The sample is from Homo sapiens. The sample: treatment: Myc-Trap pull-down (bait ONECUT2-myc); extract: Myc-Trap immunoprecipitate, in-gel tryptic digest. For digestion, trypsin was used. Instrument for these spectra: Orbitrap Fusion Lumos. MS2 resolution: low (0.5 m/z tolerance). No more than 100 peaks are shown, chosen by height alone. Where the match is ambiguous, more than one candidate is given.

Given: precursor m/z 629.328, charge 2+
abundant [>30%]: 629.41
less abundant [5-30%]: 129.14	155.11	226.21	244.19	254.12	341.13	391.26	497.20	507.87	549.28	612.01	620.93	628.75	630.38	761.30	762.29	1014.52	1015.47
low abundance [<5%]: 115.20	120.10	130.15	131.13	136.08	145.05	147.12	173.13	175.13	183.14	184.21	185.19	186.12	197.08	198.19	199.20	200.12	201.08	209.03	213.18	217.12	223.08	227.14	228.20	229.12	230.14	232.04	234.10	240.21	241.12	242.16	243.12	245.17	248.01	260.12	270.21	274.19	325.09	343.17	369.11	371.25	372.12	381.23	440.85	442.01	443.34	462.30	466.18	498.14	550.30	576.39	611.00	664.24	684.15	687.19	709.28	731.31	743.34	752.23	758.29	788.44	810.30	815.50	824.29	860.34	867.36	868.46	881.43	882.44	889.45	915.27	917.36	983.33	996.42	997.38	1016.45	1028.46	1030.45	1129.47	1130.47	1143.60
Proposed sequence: KDPGVPN(deam)SAPFK (confidence 99%)
Mods: deamidation on N7 | Chemical formula: C57H88N14O18 | Protein's organism: Homo sapiens | Neutral mass: 1256.641 Da
Peaks accounted for: 147.12 = y1+, 391.26 = y3+, 462.30 = y4+, 549.28 = y5+, 664.24 = y6+, 761.30 = y7+, 860.34 = y8+, 917.36 = y9+, 1014.52 = y10+, 507.87 = y10++, 1129.47 = y11+, 244.19 = b2+, 341.13 = b3+, 497.20 = b5+, 709.28 = b7+, 867.36 = b9+, 129.14 = y1-H2O+, 743.34 = y7-H2O+, 576.39 = b6-H2O+, 120.10 = Imm-F, 498.14 = b5+ isotope, 762.29 = y7+ isotope, 868.46 = b9+ isotope, 1015.47 = y10+ isotope, 1130.47 = y11+ isotope